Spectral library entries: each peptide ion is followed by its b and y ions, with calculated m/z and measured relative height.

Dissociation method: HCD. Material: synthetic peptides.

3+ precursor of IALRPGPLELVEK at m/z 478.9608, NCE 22
[147.113] 2 [y1]
[185.128] 15 [b2]
[227.660] 1 [b4++]
[276.155] 2 [y2]
[353.224] 2 [b7++]
[375.224] 2 [y3]
[409.766] 2 [b8++]
[414.247] 1 [y7++]
[454.314] 1 [b4]
[474.287] 3 [b9++]
[488.308] 3 [y4]
[491.284] 3 [y9++]
[530.829] 2 [b10++]
[569.335] 4 [y10++]
[608.388] 2 [b6]
[617.350] 5 [y5]
[625.877] 100 [y11++]
[661.396] 81 [y12++]
[730.435] 2 [y6]
[947.567] 1 [b9]
[981.562] 1 [y9]

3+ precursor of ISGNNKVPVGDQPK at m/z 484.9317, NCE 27
[201.123] 14 [b2]
[244.166] 11 [y2]
[307.666] 3 [b6++]
[357.201] 5 [b7++]
[370.701] 44 [y7++]
[372.224] 5 [y3]
[405.727] 4 [b8++]
[420.235] 2 [y8++]
[486.231] 3 [b5]
[487.251] 2 [y4]
[541.304] 2 [y10++]
[544.273] 27 [y5]
[598.325] 4 [y11++]
[614.326] 16 [b6]
[626.836] 37 [y12++]
[643.341] 12 [y6]
[670.352] 100 [y13++]
[713.394] 17 [b7]
[740.394] 83 [y7]
[839.462] 8 [y8]

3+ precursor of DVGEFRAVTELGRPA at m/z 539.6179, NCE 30
[187.108] 60 [y2]
[215.103] 9 [b2]
[272.124] 2 [b3]
[400.230] 8 [y4]
[513.314] 7 [y5]
[608.844] 20 [y11++]
[642.357] 4 [y6]
[673.365] 7 [y12++]
[701.875] 100 [y13++]
[743.405] 6 [y7]
[775.373] 2 [b7]
[874.442] 2 [b8]
[913.510] 1 [y9]

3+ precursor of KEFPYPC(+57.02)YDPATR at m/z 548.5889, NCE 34
[175.119] 7 [y1]
[222.632] 7 [y4++]
[258.145] 3 [b2]
[276.167] 2 [y2]
[347.204] 6 [y3]
[405.213] 12 [b3]
[444.257] 100 [y4]
[490.219] 10 [y8++]
[502.266] 9 [b4]
[559.283] 8 [y5]
[665.329] 27 [b5]
[722.347] 16 [y6]
[882.377] 15 [y7]
[922.413] 4 [b7]
[979.430] 12 [y8]

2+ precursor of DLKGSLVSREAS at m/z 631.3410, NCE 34
[106.050] 2 [y1]
[229.118] 5 [b2]
[357.213] 4 [b3]
[414.235] 9 [b4]
[462.231] 3 [y4]
[501.267] 4 [b5]
[517.285] 64 [y10++]
[543.301] 3 [b10++]
[549.263] 19 [y5]
[573.828] 10 [y11++]
[578.820] 6 [b11++]
[614.351] 2 [b6]
[648.331] 20 [y6]
[713.419] 1 [b7]
[761.415] 14 [y7]
[848.447] 20 [y8]
[905.469] 100 [y9]
[1033.564] 12 [y10]

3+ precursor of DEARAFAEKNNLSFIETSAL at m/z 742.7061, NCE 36
[132.102] 100 [y1]
[203.139] 78 [y2]
[245.077] 17 [b2]
[272.130] 5 [b5++]
[290.171] 10 [y3]
[316.114] 3 [b3]
[391.219] 8 [y4]
[472.215] 18 [b4]
[520.261] 5 [y5]
[543.252] 15 [b5]
[566.773] 6 [b10++]
[623.794] 22 [b11++]
[680.336] 20 [b12++]
[690.321] 40 [b6]
[723.852] 29 [b13++]
[733.380] 8 [y13++]
[761.358] 42 [b7]
[797.386] 44 [b14++]
[853.928] 20 [b15++]
[890.400] 49 [b8]
[1018.495] 9 [b9]

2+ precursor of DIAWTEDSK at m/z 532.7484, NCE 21
[229.118] 46 [b2]
[234.145] 3 [y2]
[300.155] 22 [b3]
[349.172] 1 [y3]
[383.174] 2 [y6++]
[418.693] 9 [y7++]
[478.214] 4 [y4]
[486.235] 6 [b4]
[579.262] 31 [y5]
[587.282] 1 [b5]
[765.341] 41 [y6]
[836.378] 100 [y7]

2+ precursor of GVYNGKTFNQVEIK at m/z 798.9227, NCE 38
[147.113] 100 [y1]
[157.097] 20 [b2]
[260.197] 48 [y2]
[320.160] 10 [b3]
[389.239] 18 [y3]
[434.203] 8 [b4]
[488.308] 9 [y4]
[491.225] 23 [b5]
[555.272] 9 [b10++]
[616.366] 10 [y5]
[720.367] 11 [b7]
[730.409] 14 [y6]
[877.478] 14 [y7]
[978.525] 41 [y8]
[981.479] 10 [b9]
[1106.620] 9 [y9]
[1163.642] 13 [y10]

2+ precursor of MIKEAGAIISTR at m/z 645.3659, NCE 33
[175.119] 28 [y1]
[245.132] 12 [b2]
[276.167] 4 [y2]
[359.216] 3 [y7++]
[363.199] 10 [y3]
[373.227] 5 [b3]
[459.256] 2 [y9++]
[476.283] 20 [y4]
[502.269] 23 [b4]
[523.304] 100 [y10++]
[573.307] 9 [b5]
[579.846] 8 [y11++]
[589.367] 29 [y5]
[660.404] 24 [y6]
[701.365] 2 [b7]
[717.425] 52 [y7]
[788.462] 79 [y8]
[814.449] 2 [b8]
[917.505] 87 [y9]
[1045.600] 38 [y10]
[1158.684] 3 [y11]

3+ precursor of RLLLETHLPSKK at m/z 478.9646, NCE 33
[147.113] 48 [y1]
[230.150] 1 [y4++]
[270.192] 2 [b2]
[275.208] 14 [y2]
[355.221] 14 [y6++]
[362.240] 12 [y3]
[363.729] 1 [b6++]
[383.277] 14 [b3]
[405.745] 12 [y7++]
[432.259] 70 [b7++]
[459.293] 100 [y4]
[470.267] 4 [y8++]
[488.801] 21 [b8++]
[496.361] 23 [b4]
[537.327] 3 [b9++]
[572.377] 35 [y5]
[580.843] 5 [b10++]
[625.403] 54 [b5]
[644.890] 8 [b11++]
[709.436] 17 [y6]
[726.451] 79 [b6]
[810.483] 4 [y7]
[863.510] 30 [b7]
[939.526] 1 [y8]
[976.594] 25 [b8]

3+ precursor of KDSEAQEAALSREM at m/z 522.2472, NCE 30
[150.058] 5 [y1]
[244.129] 3 [b2]
[318.163] 6 [y5++]
[330.153] 8 [b6++]
[394.675] 16 [b7++]
[430.193] 8 [b8++]
[435.202] 7 [y3]
[460.204] 6 [b4]
[465.712] 2 [b9++]
[522.234] 100 [y4]
[531.241] 19 [b5]
[635.318] 51 [y5]
[643.820] 3 [b12++]
[659.299] 18 [b6]
[706.355] 53 [y6]
[708.342] 5 [b13++]
[777.392] 20 [y7]
[788.342] 29 [b7]
[859.379] 14 [b8]
[906.435] 8 [y8]
[930.416] 12 [b9]

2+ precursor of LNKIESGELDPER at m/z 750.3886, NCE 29
[175.119] 9 [y1]
[228.134] 13 [b2]
[356.229] 24 [b3]
[401.214] 100 [y3]
[469.313] 38 [b4]
[516.241] 7 [y4]
[598.356] 13 [b5]
[629.325] 8 [y5]
[636.825] 45 [y11++]
[685.388] 4 [b6]
[693.847] 17 [y12++]
[758.368] 5 [y6]
[815.389] 18 [y7]
[871.452] 2 [b8]
[902.421] 37 [y8]
[984.536] 2 [b9]
[1031.464] 76 [y9]
[1099.563] 18 [b10]
[1144.548] 45 [y10]
[1272.643] 7 [y11]

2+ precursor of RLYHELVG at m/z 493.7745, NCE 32
[175.108] 5 [y2]
[285.661] 25 [b4++]
[350.182] 100 [b5++]
[406.724] 37 [b6++]
[433.256] 9 [b3]
[456.259] 3 [b7++]
[570.315] 23 [b4]
[699.357] 28 [b5]
[812.441] 9 [b6]

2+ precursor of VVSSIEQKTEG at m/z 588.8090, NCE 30
[199.144] 100 [b2]
[205.082] 3 [y2]
[286.176] 15 [b3]
[306.130] 5 [y3]
[373.208] 5 [b4]
[402.709] 5 [y7++]
[434.225] 34 [y4]
[446.225] 1 [y8++]
[486.292] 2 [b5]
[489.741] 4 [y9++]
[539.275] 3 [y10++]
[551.293] 2 [b10++]
[562.283] 21 [y5]
[615.335] 2 [b6]
[691.326] 35 [y6]
[743.393] 2 [b7]
[804.410] 13 [y7]
[891.442] 16 [y8]
[972.536] 6 [b9]
[978.474] 89 [y9]
[1077.542] 7 [y10]